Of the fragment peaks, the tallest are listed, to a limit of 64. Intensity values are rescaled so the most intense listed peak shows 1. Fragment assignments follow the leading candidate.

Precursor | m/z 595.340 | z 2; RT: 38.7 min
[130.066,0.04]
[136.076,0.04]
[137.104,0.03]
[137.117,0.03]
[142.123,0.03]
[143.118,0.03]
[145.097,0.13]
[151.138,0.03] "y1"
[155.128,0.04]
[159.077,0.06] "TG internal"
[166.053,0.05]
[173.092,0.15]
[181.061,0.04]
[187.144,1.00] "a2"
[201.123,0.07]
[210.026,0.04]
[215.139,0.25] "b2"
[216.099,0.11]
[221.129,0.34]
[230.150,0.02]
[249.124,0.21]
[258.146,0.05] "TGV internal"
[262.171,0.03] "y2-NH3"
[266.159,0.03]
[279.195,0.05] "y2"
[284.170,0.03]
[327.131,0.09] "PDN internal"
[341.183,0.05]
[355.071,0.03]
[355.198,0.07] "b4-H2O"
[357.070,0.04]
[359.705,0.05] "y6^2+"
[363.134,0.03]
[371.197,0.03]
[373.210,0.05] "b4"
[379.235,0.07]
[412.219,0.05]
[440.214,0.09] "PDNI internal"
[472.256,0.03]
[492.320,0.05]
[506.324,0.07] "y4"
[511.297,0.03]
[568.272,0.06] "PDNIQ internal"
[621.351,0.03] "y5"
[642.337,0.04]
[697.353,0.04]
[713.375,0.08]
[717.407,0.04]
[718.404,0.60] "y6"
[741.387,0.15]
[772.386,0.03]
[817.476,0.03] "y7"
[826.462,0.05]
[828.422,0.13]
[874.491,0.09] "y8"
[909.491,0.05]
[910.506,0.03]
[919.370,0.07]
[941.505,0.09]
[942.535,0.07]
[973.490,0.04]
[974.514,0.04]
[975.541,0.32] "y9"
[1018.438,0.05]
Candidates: {"TITGVPDNIQK(+4.03)": "99%"}
PTMs: a SILAC label on K11 | Calculated mass: 1188.6652 Da | Source protein: Isoform 2 of NHS-like protein 1 (NHSL1, Q5SYE7-2) | Protein positions: 209-219 | Protein's organism: Homo sapiens | Neutral mass: 1188.665 Da | Residues the ladder does not order: T1-I2, N8-I9

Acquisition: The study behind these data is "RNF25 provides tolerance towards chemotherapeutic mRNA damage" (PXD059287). The origin of the sample is Homo sapiens. The sample: strain: HAP1; material: cells; dose: 5 µM; time: 4 hours; extract: diGly (ubiquitin remnant) peptide enrichment. The protease used was trypsin. Run on Q Exactive Plus, fragmented with HCD.